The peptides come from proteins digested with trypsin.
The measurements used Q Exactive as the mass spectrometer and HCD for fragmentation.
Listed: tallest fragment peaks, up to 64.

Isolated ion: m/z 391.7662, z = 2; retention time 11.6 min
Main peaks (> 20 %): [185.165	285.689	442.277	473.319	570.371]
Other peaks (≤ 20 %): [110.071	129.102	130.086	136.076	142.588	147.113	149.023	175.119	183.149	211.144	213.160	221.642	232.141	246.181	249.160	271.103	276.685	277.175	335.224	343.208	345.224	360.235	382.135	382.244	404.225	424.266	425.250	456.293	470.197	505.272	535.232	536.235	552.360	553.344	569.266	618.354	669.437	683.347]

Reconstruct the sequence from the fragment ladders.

Precursor m/z = 391.7662, charge = 2+, neutral mass = 781.518 Da.

Start at 19.018 (water plus a proton) and follow the y series from the C-terminus:
y1 147.113: +128.095 = K
y3 360.235: +213.122 = possibly G + R, or N + V (order not shown)
y4 473.319: +113.084 = L/I
y5 570.371: +97.052 = P
y6 669.437: +99.066 = V
From the last y ion to the whole peptide (MH+): 113.09 = L/I

Partial sequence: LVPL{213.122}K. I and L are not distinguished.

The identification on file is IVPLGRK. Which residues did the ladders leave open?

GR weighs 213.123, for the gap of 213.122.
Peptide mass: 781.517 Da (calculated).

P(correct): 0.99
Interpreted peaks:
129.102 → y(1)-H2O
130.086 → y(1)-NH3
147.113 → y(1)
183.149 → internal-PL-CO
185.165 → a(2)
211.144 → internal-PL
213.160 → b(2)
277.175 → y(5)-NH3++
285.689 → y(5)++
335.224 → y(6)++
343.208 → y(3)-NH3
360.235 → y(3)
424.266 → internal-PLGR
456.293 → y(4)-NH3
473.319 → y(4)
553.344 → y(5)-NH3
570.371 → y(5)
669.437 → y(6)